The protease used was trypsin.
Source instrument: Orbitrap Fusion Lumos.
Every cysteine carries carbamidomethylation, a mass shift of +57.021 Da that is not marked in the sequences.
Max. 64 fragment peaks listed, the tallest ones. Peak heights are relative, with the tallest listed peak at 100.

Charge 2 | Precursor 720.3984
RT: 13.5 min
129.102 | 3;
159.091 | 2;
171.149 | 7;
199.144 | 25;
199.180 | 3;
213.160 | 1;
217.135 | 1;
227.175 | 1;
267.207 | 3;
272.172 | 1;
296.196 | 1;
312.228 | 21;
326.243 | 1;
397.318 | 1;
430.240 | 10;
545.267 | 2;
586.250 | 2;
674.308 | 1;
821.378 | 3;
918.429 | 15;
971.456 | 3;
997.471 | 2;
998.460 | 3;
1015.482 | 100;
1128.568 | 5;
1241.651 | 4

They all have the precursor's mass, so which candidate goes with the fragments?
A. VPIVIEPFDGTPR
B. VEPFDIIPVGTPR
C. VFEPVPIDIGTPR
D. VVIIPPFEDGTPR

Answer: D

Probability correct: 0.99
Annotation:
171.149: a2
199.144: b2
199.180: II-28 internal
213.160: VI internal
227.175: II internal
272.172: y2
312.228: b3
326.243: VII internal
430.240: y4
545.267: y5
586.250: PPFED internal
674.308: y6
821.378: y7
918.429: y8
997.471: y9-18
998.460: y9-17
1015.482: y9
1128.568: y10
1241.651: y11